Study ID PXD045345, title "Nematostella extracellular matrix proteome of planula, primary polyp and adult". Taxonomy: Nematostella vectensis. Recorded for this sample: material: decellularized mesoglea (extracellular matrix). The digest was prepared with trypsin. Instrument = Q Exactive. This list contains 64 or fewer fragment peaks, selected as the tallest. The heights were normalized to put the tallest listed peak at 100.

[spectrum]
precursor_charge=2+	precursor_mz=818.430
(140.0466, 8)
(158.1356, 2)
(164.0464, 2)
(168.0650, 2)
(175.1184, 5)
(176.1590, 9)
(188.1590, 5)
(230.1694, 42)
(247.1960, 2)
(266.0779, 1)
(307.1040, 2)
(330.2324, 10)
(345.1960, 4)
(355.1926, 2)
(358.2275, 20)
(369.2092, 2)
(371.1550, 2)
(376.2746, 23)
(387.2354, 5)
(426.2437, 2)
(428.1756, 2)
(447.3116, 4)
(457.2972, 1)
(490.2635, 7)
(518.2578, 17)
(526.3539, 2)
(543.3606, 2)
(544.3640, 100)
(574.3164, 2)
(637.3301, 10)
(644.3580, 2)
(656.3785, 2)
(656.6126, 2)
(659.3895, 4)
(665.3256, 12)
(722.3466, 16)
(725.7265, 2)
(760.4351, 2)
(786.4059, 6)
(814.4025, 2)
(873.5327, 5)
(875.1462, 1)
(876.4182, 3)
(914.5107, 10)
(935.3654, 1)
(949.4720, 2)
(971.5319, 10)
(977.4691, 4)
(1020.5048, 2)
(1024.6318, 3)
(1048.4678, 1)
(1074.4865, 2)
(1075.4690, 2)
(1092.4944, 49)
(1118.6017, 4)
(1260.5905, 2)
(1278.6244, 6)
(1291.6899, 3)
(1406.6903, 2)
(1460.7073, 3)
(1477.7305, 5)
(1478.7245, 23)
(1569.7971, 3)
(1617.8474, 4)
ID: [+229.1629]-QC[+57.0215]FGPGTDPAK[+229.1629] (prob. 0.99)
Modifications: a TMT 6/10/11-plex tag on the N-terminus, carbamidomethylation on C2 and a TMT 6/10/11-plex tag on K11 | Formula: C66[13C]8H116N16[15N]2O21S | Taxon: Nematostella vectensis | Measured neutral mass: 1634.845 Da
Peak identities:
m/z 376.2746: y1+
m/z 447.3116: y2+
m/z 544.3640: y3+
m/z 659.3895: y4+
m/z 760.4351: y5+
m/z 914.5107: y7+
m/z 971.5319: y8+
m/z 1118.6017: y9+
m/z 1278.6244: y10+
m/z 358.2275: b1+
m/z 518.2578: b2+
m/z 665.3256: b3+
m/z 722.3466: b4+
m/z 876.4182: b6+
m/z 977.4691: b7+
m/z 1092.4944: b8+
m/z 1260.5905: b10+
m/z 526.3539: y3-H2O+
m/z 1074.4865: b8-H2O+
m/z 1075.4690: b8-NH3+
m/z 330.2324: a1+
m/z 490.2635: a2+
m/z 637.3301: a3+
m/z 949.4720: a7+
m/z 371.1550: int PGTD
m/z 230.1694: cleaved tag